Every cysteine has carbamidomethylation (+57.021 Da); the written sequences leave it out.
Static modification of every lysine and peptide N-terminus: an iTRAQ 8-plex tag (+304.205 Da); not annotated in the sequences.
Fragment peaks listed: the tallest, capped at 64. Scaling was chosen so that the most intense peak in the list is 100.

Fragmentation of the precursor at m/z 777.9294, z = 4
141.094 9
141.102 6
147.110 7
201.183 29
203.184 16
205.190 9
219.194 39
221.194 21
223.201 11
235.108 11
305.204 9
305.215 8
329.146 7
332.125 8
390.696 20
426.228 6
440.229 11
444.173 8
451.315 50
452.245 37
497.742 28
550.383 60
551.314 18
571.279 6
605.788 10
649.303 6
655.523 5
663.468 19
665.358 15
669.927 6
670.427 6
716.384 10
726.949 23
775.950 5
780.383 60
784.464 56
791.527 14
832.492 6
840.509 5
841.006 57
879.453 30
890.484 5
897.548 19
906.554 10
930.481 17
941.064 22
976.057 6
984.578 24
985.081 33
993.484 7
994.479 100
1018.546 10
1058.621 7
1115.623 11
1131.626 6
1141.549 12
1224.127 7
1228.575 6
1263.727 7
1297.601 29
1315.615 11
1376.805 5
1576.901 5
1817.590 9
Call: M[Oxidation]VNDVDFSSLLDNKDQIVK (near certain, 99%)
Elemental formula: C115[13C]21H226N33[15N]3O43S; Intensity explained: 71%; Bond coverage: 18 of 18; Observed mass: 3107.688 Da; Residues whose order the peaks leave open: none
Peaks accounted for: [(451.315, "y1"), (550.383, "y2"), (663.468, "y3"), (791.527, "y4"), (906.554, "y5"), (669.927, "y6++"), (726.949, "y7++"), (784.464, "y8++"), (841.006, "y9++"), (897.548, "y10++"), (941.064, "y11++"), (984.578, "y12++"), (1115.623, "y14++"), (452.245, "b1"), (551.314, "b2"), (665.358, "b3"), (780.383, "b4"), (879.453, "b5"), (994.479, "b6"), (1141.549, "b7"), (1228.575, "b8"), (1315.615, "b9"), (775.950, "y8-NH3++"), (832.492, "y9-NH3++"), (976.057, "y12-NH3++"), (716.384, "b4-CH4SO"), (930.481, "b6-CH4SO"), (1297.601, "b9-H2O"), (235.108, "internal-FS"), (329.146, "internal-VND"), (444.173, "internal-NDVD"), (305.215, "whole tag"), (670.427, "y6++ iso1"), (985.081, "y12++ iso1")]

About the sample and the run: The analysed material came from Phaeodactylum tricornutum. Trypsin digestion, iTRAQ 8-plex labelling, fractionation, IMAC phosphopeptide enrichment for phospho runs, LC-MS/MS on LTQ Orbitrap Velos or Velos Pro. Recorded on LTQ Orbitrap Velos.